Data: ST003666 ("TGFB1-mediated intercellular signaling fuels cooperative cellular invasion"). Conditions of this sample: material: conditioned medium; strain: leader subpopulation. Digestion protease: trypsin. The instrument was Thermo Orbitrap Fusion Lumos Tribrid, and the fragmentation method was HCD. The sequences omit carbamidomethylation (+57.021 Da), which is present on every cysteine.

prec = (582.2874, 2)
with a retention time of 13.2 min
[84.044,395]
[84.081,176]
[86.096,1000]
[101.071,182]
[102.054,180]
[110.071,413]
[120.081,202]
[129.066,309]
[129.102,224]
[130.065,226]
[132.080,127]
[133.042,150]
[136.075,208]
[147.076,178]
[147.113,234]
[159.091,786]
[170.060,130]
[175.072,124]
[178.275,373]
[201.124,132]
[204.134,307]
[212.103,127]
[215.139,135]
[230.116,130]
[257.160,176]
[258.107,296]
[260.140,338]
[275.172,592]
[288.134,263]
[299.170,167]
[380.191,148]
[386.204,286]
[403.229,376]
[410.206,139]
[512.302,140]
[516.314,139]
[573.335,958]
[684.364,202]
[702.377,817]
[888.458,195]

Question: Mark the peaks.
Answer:
86.096 imm. L/I
573.335 y6
702.377 y7
159.091 imm. W
275.172 y3
84.044 imm. E-18
403.229 y4
260.140 internal TW-28
129.066 internal AG
204.134 y2
258.107 b3-18
386.204 y4-17
288.134 internal TW
147.113 y1
129.102 y1-18
684.364 y7-18
888.458 y8
101.071 imm. Q
102.054 imm. E
147.076 a2
257.160 y3-18
84.081 imm. K-17
299.170 internal GIQ
516.314 y5
175.072 b2

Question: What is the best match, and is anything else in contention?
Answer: SSTWEGIQAGK
Match probability: 99%

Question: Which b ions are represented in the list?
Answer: b2.

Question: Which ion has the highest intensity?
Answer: The signal at m/z 86.096 corresponds to imm. L/I, namely the immonium ion of leucine or isoleucine.